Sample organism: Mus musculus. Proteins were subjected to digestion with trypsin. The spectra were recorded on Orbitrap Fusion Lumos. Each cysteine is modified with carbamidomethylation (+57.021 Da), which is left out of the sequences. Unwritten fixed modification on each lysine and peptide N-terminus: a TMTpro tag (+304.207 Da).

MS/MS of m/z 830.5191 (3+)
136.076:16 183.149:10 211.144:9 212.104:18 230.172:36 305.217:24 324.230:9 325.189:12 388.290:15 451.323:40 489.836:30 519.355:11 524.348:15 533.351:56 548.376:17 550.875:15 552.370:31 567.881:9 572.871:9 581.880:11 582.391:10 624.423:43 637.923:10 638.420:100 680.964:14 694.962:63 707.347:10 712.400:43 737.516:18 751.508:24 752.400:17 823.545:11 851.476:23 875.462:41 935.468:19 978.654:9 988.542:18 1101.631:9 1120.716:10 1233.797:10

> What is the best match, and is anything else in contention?
KLQSPIILLYCTK
Estimated probability: 99%
Runners-up: nothing close

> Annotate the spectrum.
451.323 y_1; 552.370 y_2; 712.400 y_3; 875.462 y_4; 988.542 y_5; 1101.631 y_6; 737.516 b_1; 978.654 b_3; 489.836 b_3^2; 533.351 b_4^2; 581.880 b_5^2; 638.420 b_6^2; 694.962 b_7^2; 751.508 b_8^2; 524.348 b_4-H2O^2; 572.871 b_5-H2O^2; 183.149 int. PI-CO; 211.144 int. PI; 324.230 int. PII; 136.076 Imm-Y; 305.217 intact tag

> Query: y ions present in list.
y1, y2, y3, y4, y5 and y6.

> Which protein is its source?
Glutamate receptor ionotropic, NMDA 2B (Grin2b, Q01097), residues 222 to 234.